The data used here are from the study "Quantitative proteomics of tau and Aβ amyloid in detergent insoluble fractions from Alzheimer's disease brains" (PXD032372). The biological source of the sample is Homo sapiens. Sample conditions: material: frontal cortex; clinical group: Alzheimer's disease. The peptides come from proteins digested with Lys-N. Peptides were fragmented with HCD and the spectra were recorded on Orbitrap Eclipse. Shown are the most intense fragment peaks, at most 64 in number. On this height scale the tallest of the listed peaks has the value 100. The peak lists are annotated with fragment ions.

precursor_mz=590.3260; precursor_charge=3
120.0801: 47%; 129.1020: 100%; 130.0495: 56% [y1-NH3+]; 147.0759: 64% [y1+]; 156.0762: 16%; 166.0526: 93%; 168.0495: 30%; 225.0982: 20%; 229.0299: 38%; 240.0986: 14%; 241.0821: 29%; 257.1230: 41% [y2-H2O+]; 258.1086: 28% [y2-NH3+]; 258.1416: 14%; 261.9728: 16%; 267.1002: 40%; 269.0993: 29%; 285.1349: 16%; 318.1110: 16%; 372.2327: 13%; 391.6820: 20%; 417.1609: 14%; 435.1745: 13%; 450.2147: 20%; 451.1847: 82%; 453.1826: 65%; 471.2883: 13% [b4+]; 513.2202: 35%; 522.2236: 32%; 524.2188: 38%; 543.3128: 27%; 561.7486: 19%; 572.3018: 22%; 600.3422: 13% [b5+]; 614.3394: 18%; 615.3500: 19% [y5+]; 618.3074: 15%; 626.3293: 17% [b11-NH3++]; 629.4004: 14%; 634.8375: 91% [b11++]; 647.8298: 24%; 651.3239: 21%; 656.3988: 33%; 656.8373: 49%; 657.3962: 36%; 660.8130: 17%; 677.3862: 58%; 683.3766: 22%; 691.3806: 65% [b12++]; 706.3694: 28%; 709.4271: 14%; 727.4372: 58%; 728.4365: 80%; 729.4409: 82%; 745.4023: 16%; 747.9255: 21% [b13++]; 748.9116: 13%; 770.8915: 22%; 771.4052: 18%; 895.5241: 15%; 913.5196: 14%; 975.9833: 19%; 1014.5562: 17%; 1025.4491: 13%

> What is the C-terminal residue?
Glutamine [Q].

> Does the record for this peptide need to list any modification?
No modification to report.

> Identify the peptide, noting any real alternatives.
KTQLEINGRNNLIQQ
Confidence: very strong
Looks chimeric with: KEITALAPSTM[Oxidation]/2 at m/z 589.31, with y1+ 166.0526, y2+ 267.1002, y4+ 451.1847, y5+ 522.2236, b5+ 543.3128, b6+ 656.3988, b7+ 727.4372